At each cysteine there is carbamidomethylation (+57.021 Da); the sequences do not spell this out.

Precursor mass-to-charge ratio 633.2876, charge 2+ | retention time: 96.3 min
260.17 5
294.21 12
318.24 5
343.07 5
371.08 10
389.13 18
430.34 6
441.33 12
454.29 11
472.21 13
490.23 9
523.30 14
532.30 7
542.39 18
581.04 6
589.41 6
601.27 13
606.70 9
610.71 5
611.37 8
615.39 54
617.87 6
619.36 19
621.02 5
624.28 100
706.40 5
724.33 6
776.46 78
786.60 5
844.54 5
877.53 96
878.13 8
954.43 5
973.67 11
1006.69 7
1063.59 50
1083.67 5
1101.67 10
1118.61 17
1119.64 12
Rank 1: SDGETFSTFFK
How sure: 0.99
Formula: C58H80N12O20 | Calculated monoisotopic mass: 1264.5612 Da | Backbone bonds with an ion: 7 of 10 | Protein: Glutamate-1-semialdehyde 2,1-aminomutase 2 (gsaB, P71084) | Organism: Bacillus subtilis
Assigned peaks: {"260.17": "b3", "294.21": "y2", "371.08": "b4-H2O", "389.13": "b4", "430.34": "y7-H2O 2+", "441.33": "y3", "472.21": "b5-H2O", "490.23": "b5", "523.30": "y9-H2O 2+", "532.30": "y9 2+", "542.39": "y4", "611.37": "y5-H2O", "619.36": "b6-H2O", "624.28": "p-H2O 2+", "706.40": "b7-H2O", "724.33": "b7", "776.46": "y6", "877.53": "y7", "954.43": "b9-H2O", "1006.69": "y8", "1063.59": "y9"}

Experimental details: The sample analysed here came from Bacillus subtilis subsp. subtilis str. 168. Experimental condition: strain: 168 trp+; material: cells; extract: trypsin digest; method: LTQ Orbitrap Elite, CID. Protease: trypsin. The spectra were recorded with CID fragmentation. Fragment tolerance: 0.5 m/z.